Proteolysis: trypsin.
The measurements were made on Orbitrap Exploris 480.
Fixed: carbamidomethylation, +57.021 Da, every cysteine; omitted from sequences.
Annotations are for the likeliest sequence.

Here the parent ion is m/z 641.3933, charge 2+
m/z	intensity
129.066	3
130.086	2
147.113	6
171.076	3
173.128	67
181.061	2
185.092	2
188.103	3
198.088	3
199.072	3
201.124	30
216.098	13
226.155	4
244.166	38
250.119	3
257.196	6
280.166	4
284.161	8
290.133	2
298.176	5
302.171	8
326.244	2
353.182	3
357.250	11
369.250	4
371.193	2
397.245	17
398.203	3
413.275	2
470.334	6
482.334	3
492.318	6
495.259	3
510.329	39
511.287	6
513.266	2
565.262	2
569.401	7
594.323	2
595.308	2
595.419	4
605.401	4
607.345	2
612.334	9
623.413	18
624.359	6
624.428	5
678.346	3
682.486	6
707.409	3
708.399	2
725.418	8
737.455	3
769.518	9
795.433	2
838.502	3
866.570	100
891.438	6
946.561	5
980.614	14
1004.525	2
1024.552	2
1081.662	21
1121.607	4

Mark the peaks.
147.113 is y1; 244.166 is y2; 357.250 is y3; 470.334 is y4; 569.401 is y5; 682.486 is y6; 769.518 is y7; 866.570 is y8; 980.614 is y9; 1081.662 is y10; 201.124 is b2; 302.171 is b3; 513.266 is b5; 130.086 is y1-NH3; 226.155 is y2-H2O; 284.161 is b3-H2O; 398.203 is b4-H2O; 495.259 is b5-H2O; 173.128 is a2; 185.092 is PS internal; 188.103 is TN-CO internal; 198.088 is TN-H2O internal; 216.098 is TN internal; 280.166 is PSL-H2O internal; 298.176 is PSL internal; 326.244 is LVI internal; 397.245 is PSLV internal; 413.275 is SLVI internal; 510.329 is PSLVI internal; 623.413 is PSLVII internal

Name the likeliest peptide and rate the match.
SITNPSLVIIPK, probability 0.99